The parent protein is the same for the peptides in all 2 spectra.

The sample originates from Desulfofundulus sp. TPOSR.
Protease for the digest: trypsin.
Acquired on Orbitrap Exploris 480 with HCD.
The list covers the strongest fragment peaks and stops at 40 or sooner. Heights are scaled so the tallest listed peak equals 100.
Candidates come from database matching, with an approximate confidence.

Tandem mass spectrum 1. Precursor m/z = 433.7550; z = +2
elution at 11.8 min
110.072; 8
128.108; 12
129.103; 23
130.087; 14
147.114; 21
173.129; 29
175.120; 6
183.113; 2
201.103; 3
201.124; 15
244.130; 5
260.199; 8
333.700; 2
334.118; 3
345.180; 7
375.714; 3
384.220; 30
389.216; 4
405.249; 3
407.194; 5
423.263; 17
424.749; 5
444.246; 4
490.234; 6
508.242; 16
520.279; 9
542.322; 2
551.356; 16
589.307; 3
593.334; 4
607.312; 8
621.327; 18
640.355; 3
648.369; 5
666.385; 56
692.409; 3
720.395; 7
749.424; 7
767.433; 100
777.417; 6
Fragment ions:
ion	m/z
y1	147.114
y2	260.199
y3	423.263
y4	551.356
y5	666.385
y5++	333.700
y6	767.433
y6++	384.220
b2	201.124
b4	444.246
b5	607.312
b6	720.395
y1-H2O	129.103
y1-NH3	130.087
y3-H2O	405.249
y5-H2O	648.369
y6-H2O	749.424
b2-H2O	183.113
b5-H2O	589.307
a2	173.129
parent-H2O++	424.749
DK internal	244.130
TDK internal	345.180
DKY internal	407.194
TDKY internal	508.242
DKYL internal	520.279
Top candidate: VTDKYLK (secure)

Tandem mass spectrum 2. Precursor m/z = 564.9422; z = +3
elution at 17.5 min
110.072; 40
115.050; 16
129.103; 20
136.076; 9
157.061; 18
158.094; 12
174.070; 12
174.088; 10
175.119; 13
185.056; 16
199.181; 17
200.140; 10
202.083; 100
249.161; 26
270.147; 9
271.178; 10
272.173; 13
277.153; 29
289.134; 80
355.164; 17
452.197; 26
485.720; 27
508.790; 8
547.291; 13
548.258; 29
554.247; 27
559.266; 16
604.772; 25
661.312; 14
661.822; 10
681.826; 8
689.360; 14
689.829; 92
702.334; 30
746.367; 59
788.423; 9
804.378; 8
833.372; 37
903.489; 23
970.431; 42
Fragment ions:
ion	m/z
y6	702.334
y7	833.372
y8	970.431
y8++	485.720
y9++	554.247
y10++	604.772
y11++	661.312
y12++	689.829
y13++	746.367
b2	202.083
b2-NH3	185.056
b4-NH3	355.164
a2	174.088
parent-NH3+++	559.266
imm(H)	110.072
Top candidate: SNLGLTHHMFGRDHA (secure)

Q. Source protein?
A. sulfate adenylyltransferase (SAMN02745219_03055, A0A1M6L4S9, Desulfofundulus thermosubterraneus).

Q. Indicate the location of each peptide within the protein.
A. SNLGLTHHMFGRDHA (288-302), VTDKYLK (401-407).

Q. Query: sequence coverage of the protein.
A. 22 of 420 residues (5%).